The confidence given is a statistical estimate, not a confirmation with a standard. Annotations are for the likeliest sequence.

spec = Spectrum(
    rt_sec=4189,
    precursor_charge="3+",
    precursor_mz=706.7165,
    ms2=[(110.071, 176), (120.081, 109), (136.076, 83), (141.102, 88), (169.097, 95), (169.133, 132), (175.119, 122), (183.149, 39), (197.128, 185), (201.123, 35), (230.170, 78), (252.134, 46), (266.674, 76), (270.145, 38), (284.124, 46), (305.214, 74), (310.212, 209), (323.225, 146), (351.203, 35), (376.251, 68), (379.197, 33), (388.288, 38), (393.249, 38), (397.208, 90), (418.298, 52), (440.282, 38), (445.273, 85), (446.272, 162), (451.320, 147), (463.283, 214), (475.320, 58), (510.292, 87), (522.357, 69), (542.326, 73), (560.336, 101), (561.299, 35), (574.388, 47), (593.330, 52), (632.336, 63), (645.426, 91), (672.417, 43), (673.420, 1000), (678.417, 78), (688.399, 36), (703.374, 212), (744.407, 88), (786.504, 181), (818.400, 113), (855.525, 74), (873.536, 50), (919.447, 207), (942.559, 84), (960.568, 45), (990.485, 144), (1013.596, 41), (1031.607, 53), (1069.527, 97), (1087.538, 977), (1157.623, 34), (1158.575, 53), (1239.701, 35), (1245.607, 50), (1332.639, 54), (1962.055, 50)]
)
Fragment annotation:
mz,ion
175.119,y1
446.272,y4
561.299,y5
632.336,y6
703.374,y7
818.400,y8
919.447,y9
990.485,y10
1087.538,y11
1158.575,y12
1245.607,y13
1332.639,y14
376.251,b1
463.283,b2
560.336,b3
673.420,b4
786.504,b5
873.536,b6
960.568,b7
1031.607,b8
1069.527,y11-H2O
445.273,b2-H2O
542.326,b3-H2O
855.525,b6-H2O
942.559,b7-H2O
1013.596,b8-H2O
645.426,a4
141.102,int. AP-CO
169.097,int. AP
201.123,int. LS
252.134,int. PAT-H2O
270.145,int. PAT
305.214,intact tag
Candidates, best first:
#1 [TMTpro]-ASPLLSSAPATDAADSIAR (confident, 99%)
Modified residues: a TMTpro tag on the N-terminus | Elemental formula: C84[13C]7H153N23[15N]2O32 | Source protein: Leucine rich repeats and calponin homology domain containing 3 (Lrch3, D3ZWD1) | Location: 620-638 | Organism: Rattus norvegicus | Order not shown by the fragments: S16-A18

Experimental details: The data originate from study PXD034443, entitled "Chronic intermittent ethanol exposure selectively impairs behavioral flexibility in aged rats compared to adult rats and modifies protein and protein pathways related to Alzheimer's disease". This sample is of Rattus norvegicus origin. The sample: material: hippocampus; time: young adult (8 weeks old at start); tmt mix: ethanol gavage and water gavage rats; fraction: 24. Peptides were produced with trypsin as the protease. Data were collected on Q Exactive HF.